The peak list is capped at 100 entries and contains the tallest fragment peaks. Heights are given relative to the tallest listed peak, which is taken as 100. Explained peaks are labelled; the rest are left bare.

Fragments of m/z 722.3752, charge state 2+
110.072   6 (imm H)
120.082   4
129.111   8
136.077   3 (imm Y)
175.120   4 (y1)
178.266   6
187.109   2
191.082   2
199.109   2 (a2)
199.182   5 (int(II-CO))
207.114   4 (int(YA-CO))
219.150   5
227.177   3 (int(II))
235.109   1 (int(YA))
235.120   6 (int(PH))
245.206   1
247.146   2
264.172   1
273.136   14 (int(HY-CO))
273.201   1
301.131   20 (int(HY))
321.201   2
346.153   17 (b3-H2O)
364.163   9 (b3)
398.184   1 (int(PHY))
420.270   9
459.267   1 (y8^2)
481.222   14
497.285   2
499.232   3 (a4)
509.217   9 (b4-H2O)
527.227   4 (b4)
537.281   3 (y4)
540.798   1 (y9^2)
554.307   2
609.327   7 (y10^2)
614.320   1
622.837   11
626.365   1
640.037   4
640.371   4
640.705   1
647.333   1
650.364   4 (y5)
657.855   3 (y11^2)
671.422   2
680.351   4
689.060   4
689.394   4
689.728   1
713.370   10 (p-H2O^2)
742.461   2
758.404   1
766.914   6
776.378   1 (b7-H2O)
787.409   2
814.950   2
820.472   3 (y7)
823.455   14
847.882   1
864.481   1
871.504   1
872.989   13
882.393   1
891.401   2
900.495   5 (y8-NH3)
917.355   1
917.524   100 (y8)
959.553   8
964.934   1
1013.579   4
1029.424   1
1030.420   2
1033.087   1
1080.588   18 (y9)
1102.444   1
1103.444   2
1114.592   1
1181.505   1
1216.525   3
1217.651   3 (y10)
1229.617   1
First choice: EPHYPGIIYAQR - secure, 99%
Mods: none | Theoretical neutral mass: 1442.7306 Da | Organism: Rhizobium etli

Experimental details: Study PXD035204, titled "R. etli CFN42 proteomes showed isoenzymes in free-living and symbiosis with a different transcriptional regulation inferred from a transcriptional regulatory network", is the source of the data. The origin of the sample is Rhizobium etli CFN 42. The sample: strain: CFN42; material: bacteroids from root nodules; setting: symbiosis with Phaseolus vulgaris; time: 18 days post-inoculation. Enzymatic digestion was performed using trypsin. Acquisition: HCD on LTQ.